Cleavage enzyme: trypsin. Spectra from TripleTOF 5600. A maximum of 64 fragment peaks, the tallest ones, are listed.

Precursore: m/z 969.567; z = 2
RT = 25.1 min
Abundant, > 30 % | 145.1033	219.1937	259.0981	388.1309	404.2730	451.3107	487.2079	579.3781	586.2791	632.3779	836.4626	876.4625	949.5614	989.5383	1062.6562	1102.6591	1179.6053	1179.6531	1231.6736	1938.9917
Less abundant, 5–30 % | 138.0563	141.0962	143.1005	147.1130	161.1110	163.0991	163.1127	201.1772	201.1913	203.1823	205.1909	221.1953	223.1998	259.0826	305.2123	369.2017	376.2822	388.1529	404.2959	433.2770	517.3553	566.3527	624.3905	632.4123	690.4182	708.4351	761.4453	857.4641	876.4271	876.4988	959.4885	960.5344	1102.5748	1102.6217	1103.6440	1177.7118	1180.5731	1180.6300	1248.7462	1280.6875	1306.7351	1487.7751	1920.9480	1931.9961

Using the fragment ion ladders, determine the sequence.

The precursor's neutral mass is 1937.119 Da, given m/z 969.567 and charge 2+.

y series, C-terminal residue first, counted from water plus a proton (19.018):
y1 451.3107: +432.2929 = K(+304.21)
y 579.3781: +128.0674 = a gap that fits Q, or A + G (order open)
y 836.4626: +257.0845 = a gap that fits C(+57.02) + P, or E + Q (order open)
y 949.5614: +113.0988 = L/I
y 1062.6562: +113.0948 = L/I
y 1306.7351: +244.0789 = a gap that fits D + E, or M(+15.99) + P (order open)
Intact peptide (MH+) less the final y ion: 631.39 = an unresolved gap

Reading from the N-terminal end, the b series starts at a proton (1.007):
b1 404.2730: +403.2657 = V with the terminal +304.21
b2 517.3553: +113.0823 = L/I
b 876.4625: +359.1072 = an unresolved gap
b 989.5383: +113.0758 = L/I
b 1102.6217: +113.0834 = L/I
b 1231.6736: +129.0519 = E
b 1487.7751: +256.1015 = a mass that would fit Q + Q
Last b ion to whole peptide (MH+, less water): 432.34 = K(+304.21)

b 517.3553 plus y 1306.7351 differs from the neutral mass plus two protons by 115.04 = D
b 1231.6736 plus y 579.3781 differs from the neutral mass plus two protons by 128.08 = Q

These singly charged ions give only part of the sequence: [+304.2054]-VLD[gap 244.0789]LLEQ[gap 128.0674]K[+304.2054]. Any L could be I.

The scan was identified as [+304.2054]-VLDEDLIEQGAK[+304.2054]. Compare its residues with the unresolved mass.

244.0789: ED, 244.070 by calculation
128.0674: GA, 128.059 by calculation
Its calculated mass is 1937.093 Da, and the precursor gives 1937.119.

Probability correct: 99%
Peak assignments: {"tag ion": 305.2123, "a1": 376.2822, "b1": 404.2730, "y1": 451.3107, "b2": 517.3553, "y3": 579.3781, "y4-NH3": 690.4182, "b4": 761.4453, "y5": 836.4626, "b5": 876.4625, "y6": 949.5614, "precursor-H2O++": 960.5344, "b6": 989.5383, "y7": 1062.6562, "b7": 1102.6217, "b8": 1231.6736, "y9": 1306.7351, "b11": 1487.7751}